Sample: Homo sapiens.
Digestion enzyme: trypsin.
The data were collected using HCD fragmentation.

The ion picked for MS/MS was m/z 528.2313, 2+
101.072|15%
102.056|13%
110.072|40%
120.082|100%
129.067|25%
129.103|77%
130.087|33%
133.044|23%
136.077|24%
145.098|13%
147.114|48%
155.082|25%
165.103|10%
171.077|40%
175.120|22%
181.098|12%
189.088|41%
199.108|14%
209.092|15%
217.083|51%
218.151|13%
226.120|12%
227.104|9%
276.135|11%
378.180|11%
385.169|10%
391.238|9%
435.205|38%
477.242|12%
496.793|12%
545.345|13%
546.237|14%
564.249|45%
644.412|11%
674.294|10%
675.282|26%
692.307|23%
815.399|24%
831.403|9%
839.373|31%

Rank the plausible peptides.
1. TDFQQ[Deamidated]GC[Carbamidomethyl]AK 0.99

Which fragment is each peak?
  101.072 Imm-Q
  120.082 Imm-F
  129.103 y(1)-H2O
  130.087 y(1)-NH3
  133.044 Imm-C(cam)
  147.114 y(1)
  189.088 a(2)
  217.083 b(2)
  218.151 y(2)
  276.135 FQ internal
  378.180 y(3)
  435.205 y(4)
  564.249 y(5)
  675.282 y(6)-NH3
  692.307 y(6)
  839.373 y(7)

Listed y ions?
y1, y2, y3, y4, y5, y6 and y7.

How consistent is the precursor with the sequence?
+8.6 ppm, based on a calculated m/z of 528.2268.

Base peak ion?
The m/z 120.082 peak is Imm-F, meaning the immonium ion of phenylalanine.

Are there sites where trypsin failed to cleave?
None.